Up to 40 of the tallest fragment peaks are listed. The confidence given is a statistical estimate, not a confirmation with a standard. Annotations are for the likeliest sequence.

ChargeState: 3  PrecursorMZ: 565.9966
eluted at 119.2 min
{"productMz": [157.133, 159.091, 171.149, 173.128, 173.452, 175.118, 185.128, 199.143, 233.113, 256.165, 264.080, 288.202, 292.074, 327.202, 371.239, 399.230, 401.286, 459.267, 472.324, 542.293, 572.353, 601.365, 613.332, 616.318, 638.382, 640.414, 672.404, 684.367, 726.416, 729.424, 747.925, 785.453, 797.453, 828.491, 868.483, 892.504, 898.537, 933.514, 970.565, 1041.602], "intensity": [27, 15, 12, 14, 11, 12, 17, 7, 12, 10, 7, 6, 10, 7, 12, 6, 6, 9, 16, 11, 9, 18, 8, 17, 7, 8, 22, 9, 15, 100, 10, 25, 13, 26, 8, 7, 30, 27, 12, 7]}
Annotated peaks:
mz,ion
175.118,y1
288.202,y2
401.286,y3
472.324,y4
601.365,y5
672.404,y6
729.424,y7
828.491,y8
970.565,y10
1041.602,y11
185.128,b2
256.165,b3
327.202,b4
726.416,b9
797.453,b10
868.483,b11
157.133,a2
Matches:
1. AIAAVTGAAAAVGAEAILR - 0.99
Elemental formula: C74H130N22O23; Mass error: +0.0 ppm; Cleavages seen: 14 of 18; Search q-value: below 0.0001; Source protein: Amidohydrolase (CLOSTASPAR_00579, C0CUD0); Organism: [Clostridium] asparagiforme; Observed mass: 1694.968 Da

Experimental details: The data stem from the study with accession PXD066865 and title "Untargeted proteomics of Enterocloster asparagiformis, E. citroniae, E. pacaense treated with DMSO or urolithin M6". Sample details: material: cell lysate; treatment: vehicle (DMSO); time: 4 h. The peptides result from digestion with trypsin. Recorded on Orbitrap Fusion.